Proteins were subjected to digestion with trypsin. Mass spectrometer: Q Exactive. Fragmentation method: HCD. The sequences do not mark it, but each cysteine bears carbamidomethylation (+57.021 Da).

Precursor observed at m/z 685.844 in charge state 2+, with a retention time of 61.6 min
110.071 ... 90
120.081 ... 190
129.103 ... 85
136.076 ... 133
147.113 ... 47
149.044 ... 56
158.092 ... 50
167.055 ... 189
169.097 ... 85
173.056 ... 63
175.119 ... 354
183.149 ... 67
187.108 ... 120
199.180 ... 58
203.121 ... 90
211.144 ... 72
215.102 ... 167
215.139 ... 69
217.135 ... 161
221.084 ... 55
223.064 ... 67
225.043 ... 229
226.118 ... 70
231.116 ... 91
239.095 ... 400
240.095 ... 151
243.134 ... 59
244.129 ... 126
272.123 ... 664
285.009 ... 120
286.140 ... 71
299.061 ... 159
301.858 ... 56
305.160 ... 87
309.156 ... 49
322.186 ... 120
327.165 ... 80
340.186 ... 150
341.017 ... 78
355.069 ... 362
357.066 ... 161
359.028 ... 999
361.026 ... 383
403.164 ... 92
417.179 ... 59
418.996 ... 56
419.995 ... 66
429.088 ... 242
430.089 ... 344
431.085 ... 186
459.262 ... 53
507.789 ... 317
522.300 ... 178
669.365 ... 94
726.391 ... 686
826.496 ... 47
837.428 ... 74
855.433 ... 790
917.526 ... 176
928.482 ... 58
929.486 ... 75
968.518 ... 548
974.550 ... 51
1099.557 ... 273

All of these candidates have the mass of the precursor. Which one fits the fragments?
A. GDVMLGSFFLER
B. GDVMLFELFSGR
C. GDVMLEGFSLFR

C. Match counts for b and y ions: 7 for A, 7 for B and 11 for C.

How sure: very high
Peak identities: 120.081: imm(F), 158.092: y1-NH3, 173.056: b2, 175.119: y1, 244.129: a3, 272.123: b3, 305.160: y2-NH3, 322.186: y2, 403.164: b4, 522.300: y4, 669.365: y5, 726.391: y6, 837.428: y7-H2O, 855.433: y7, 968.518: y8, 1099.557: y9